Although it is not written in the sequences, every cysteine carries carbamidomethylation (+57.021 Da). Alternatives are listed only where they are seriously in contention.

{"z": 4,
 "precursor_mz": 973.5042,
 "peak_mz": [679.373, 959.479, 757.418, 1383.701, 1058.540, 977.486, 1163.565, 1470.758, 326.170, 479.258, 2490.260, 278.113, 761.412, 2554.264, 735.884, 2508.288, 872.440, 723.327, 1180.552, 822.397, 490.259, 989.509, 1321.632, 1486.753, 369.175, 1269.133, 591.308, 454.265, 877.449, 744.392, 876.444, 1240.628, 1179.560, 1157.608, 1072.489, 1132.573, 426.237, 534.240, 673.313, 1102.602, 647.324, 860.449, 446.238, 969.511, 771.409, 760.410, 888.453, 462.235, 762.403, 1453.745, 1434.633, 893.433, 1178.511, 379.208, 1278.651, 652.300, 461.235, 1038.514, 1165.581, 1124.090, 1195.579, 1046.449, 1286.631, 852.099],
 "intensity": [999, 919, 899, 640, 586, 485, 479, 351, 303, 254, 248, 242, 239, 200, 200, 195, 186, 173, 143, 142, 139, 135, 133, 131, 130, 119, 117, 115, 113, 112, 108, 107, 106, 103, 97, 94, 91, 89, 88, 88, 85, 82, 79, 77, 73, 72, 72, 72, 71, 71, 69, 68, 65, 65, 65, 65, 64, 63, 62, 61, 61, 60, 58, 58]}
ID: QFGIPHLFDLPIRPTLSASGDSGTPEVVSDPLSDVAR
How sure: 60%
Annotated peaks: 757.418 y7, 379.208 y7(2+), 872.440 y8, 959.479 y9, 1058.540 y10, 1157.608 y11, 1286.631 y12, 1383.701 y13, 446.238 b4, 2508.288 b24, 462.235 b8-NH3(2+), 1038.514 b9-NH3, 1195.579 b23-NH3(2+), 2490.260 b24-H2O, 326.170 internal DLP

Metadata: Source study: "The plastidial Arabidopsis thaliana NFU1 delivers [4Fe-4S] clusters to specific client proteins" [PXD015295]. Sample species: Arabidopsis thaliana. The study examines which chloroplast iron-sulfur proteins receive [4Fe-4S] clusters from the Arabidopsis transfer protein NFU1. Protease: trypsin. Which instrument? Q Exactive. Note that fragments of known charge are reported as if singly charged.